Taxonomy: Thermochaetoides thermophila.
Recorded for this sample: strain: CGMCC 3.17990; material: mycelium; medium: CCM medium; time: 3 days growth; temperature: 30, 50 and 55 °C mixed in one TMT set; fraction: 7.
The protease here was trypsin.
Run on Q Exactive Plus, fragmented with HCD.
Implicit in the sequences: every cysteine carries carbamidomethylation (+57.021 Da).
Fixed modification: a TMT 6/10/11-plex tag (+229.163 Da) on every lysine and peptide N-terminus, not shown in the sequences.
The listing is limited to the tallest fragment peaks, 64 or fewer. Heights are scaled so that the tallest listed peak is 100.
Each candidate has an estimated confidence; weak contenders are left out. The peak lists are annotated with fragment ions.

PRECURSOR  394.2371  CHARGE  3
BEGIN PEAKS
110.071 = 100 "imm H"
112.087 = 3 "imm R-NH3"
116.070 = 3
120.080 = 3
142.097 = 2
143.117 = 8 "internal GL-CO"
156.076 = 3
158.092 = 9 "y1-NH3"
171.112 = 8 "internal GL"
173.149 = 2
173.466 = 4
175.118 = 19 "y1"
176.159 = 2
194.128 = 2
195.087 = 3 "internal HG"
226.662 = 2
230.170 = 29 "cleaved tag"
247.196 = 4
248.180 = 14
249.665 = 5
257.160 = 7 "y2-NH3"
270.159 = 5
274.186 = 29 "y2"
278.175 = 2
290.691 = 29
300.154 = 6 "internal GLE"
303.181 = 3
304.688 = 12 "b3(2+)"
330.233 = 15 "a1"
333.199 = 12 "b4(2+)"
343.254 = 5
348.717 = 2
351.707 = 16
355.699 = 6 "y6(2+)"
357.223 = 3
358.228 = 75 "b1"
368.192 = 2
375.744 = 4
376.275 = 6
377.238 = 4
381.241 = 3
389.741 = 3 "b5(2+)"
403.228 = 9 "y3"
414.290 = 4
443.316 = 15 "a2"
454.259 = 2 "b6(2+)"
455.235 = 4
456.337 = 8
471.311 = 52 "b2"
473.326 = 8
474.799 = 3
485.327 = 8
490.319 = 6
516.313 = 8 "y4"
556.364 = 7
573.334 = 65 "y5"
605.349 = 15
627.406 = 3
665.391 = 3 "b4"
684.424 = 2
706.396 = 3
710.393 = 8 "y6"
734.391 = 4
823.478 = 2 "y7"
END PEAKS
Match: QLHGLEVR
Posterior probability: 99%
Other possibilities: none
Calculated monoisotopic mass: 1179.6927 Da; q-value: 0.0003; Protein: Zn(2)-C6 fungal-type domain-containing protein (CTHT_0055390, G0SC00); Position in protein: 83-90; Species: Chaetomium thermophilum; Neutral mass: 1179.689 Da